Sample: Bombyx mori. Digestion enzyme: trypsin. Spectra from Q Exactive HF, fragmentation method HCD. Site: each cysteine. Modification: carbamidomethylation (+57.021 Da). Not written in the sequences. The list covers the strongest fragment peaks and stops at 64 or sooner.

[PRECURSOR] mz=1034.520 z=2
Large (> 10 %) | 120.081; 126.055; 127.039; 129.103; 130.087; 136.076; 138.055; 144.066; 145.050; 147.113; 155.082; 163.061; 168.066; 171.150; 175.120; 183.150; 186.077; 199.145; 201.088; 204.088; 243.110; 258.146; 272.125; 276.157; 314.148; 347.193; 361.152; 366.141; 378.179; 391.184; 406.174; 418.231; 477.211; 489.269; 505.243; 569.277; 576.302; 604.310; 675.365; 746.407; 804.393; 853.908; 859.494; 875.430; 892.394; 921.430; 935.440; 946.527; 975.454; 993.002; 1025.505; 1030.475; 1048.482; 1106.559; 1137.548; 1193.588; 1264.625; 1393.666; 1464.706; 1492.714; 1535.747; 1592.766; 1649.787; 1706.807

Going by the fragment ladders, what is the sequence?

With m/z 1034.520 and charge 2+, the precursor has a neutral mass of 2067.025 Da.

The y ladder begins at 19.018 (water plus a proton) and is read from the C-terminus:
y1 147.113: +128.095 = K
y2 276.157: +129.044 = E
y3 347.193: +71.036 = A
y4 418.231: +71.038 = A
y5 489.269: +71.038 = A
y6 576.302: +87.033 = S
y7 675.365: +99.063 = V
y8 746.407: +71.042 = A
y9 859.494: +113.087 = L/I
y10 946.527: +87.033 = S
y11 1106.559: +160.032 = C(+57.02)
y12 1193.588: +87.029 = S
y13 1264.625: +71.037 = A
y15 1464.706: +200.081 = a gap that fits A + E (order open)
y16 1535.747: +71.041 = A
y17 1592.766: +57.019 = G
y18 1649.787: +57.021 = G
y19 1706.807: +57.020 = G
Subtract the last y ion from the whole peptide (MH+): 361.23 = a stretch that the mass alone does not identify

b series, N-terminal residue first, counted from a proton (1.007):
b2 199.145: +198.138 = perhaps V + V
b? 604.310: +405.165 = a stretch that the mass alone does not identify
b? 804.393: +200.083 = a gap that fits A + E (order open)
b? 875.430: +71.037 = A
b? 1492.714: +617.284 = a stretch that the mass alone does not identify

Joining the ladders at b 199.145 and y 1706.807: 163.09 = Y

These steps get as far as [198.138 Da]YGGGA[200.083 Da]ASCSLAVSAAAEK, leaving the gaps open. L stands for leucine or isoleucine, which have the same mass.

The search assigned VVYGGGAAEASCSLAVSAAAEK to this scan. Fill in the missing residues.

VV accounts for the 198.138 gap (calc. 198.137).
AE accounts for the 200.083 gap (calc. 200.080).
The whole peptide comes to 2066.994 Da, against 2067.025 measured.

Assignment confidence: firm, 99%
Marked peaks: y(1) (147.113), y(2) (276.157), y(3) (347.193), y(4) (418.231), y(5) (489.269), y(6) (576.302), y(7) (675.365), y(8) (746.407), y(9) (859.494), y(10) (946.527), y(11) (1106.559), y(12) (1193.588), y(13) (1264.625), y(15) (1464.706), y(16) (1535.747), y(17) (1592.766), y(18) (1649.787), y(19) (1706.807), y(19)^2 (853.908), y(20)^2 (935.440), b(2) (199.145), b(7) (604.310), b(9) (804.393), b(10) (875.430), b(16) (1492.714), y(1)-18 (129.103), y(1)-17 (130.087), y(2)-18 (258.146), a(2) (171.150), precursor-18^2 (1025.505), int. AE (201.088), int. GGGA (243.110), int. AAE (272.125), immonium Y (136.076)